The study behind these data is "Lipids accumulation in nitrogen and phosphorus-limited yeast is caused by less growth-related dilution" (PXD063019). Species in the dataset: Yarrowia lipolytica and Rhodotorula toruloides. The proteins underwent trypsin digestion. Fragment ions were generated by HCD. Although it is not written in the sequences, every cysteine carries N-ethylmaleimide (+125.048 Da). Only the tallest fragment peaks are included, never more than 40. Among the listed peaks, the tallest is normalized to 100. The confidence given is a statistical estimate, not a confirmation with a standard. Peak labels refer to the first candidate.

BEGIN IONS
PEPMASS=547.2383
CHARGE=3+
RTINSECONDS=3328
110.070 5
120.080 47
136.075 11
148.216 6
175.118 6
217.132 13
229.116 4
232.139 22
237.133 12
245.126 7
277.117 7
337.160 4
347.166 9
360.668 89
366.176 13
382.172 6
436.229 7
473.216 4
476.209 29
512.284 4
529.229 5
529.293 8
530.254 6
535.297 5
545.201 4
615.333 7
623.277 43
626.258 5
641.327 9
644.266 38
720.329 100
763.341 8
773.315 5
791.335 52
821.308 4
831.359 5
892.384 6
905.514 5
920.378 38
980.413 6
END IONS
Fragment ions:
175.118 y(1)+ +R
232.139 y(2)+ +G
347.166 y(3)+ +D
476.209 y(4)+ +E
623.277 y(5)+ +F
720.329 y(6)+ +P
360.668 y(6)++
237.133 b(2)+ +VH
366.176 b(3)+ +E
644.266 b(5)+ +YD
791.335 b(6)+ +F
920.378 b(7)+ +E
831.359 y(7)-H2O+
626.258 b(5)-H2O+
763.341 a(6)+
892.384 a(7)+
217.132 int. PF-CO
245.126 int. PF
277.117 int. FE
545.201 int. HEYD
110.070 immonium H
120.080 immonium F
136.075 immonium Y
Assignment: VHEYDFEPFEDGR
Estimated probability: 99%
Other possibilities: n/a
Theoretical neutral mass: 1638.6951 Da
Share of listed intensity explained: 86%
Bond coverage: 10 of 12
Measured neutral mass: 1638.693 Da
Residues whose order the peaks leave open: V1-H2, Y4-D5